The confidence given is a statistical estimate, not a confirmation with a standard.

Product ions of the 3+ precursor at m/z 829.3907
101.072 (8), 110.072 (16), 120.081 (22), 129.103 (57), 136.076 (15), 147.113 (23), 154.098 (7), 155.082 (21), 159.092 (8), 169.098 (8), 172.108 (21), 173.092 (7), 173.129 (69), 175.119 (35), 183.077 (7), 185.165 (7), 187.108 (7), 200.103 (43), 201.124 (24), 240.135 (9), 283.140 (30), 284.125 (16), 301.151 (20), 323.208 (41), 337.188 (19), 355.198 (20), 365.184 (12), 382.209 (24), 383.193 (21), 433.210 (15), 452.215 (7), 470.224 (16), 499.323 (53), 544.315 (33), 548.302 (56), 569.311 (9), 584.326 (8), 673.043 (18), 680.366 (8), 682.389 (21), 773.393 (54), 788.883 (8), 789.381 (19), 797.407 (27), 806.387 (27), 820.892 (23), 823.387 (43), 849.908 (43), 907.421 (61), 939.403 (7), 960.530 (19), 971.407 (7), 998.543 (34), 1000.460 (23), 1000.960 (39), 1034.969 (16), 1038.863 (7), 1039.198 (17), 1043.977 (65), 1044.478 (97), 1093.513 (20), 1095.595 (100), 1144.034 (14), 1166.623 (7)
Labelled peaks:
| m/z | ion |
|---|---|
| 433.210 | y4 |
| 773.393 | y7 +PSR |
| 998.543 | y9 +PK |
| 1095.595 | y10 +P |
| 548.302 | y10^2 |
| 1166.623 | y11 +A |
| 806.387 | y16^2 |
| 849.908 | y17^2 +S |
| 907.421 | y18^2 +D |
| 1000.460 | y19^2 +W |
| 1043.977 | y20^2 +S |
| 1093.513 | y21^2 +V |
| 1144.034 | y22^2 +T |
| 200.103 | b2 +QA |
| 301.151 | b3 +T |
| 1034.969 | y20-18^2 |
| 183.077 | b2-17 |
| 283.140 | b3-18 |
| 284.125 | b3-17 |
| 382.209 | b4-18 |
| 383.193 | b4-17 |
| 470.224 | b5-17 |
| 101.072 | a1 |
| 172.108 | a2 |
| 823.387 | parent-18^3 |
| 155.082 | internal PG |
| 169.098 | internal AP |
| 173.092 | internal AT |
| 173.129 | internal TV-28 |
| 187.108 | internal VS |
| 201.124 | internal TV |
| 323.208 | internal PPK |
| 136.076 | imm. Y |
| 159.092 | imm. W |
| 1000.960 | y19^2 iso1 |
| 1044.478 | y20^2 iso1 |
Best hit: QATVSWDSGGSDEAPPKPSRPGYP
Posterior probability: 0.99
PTMs: none
Chemical formula: C108H160N30O38
Precursor error: -0.3 ppm
Share of listed intensity explained: 68%
From protein: Focal adhesion kinase 1 (PTK2, Q05397)
Neutral mass: 2485.150 Da

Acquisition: The origin of the sample is Homo sapiens. Sample conditions: material: bladder tissue; method: LC-MS/MS, Q Exactive HF. Spectra were acquired by HCD fragmentation.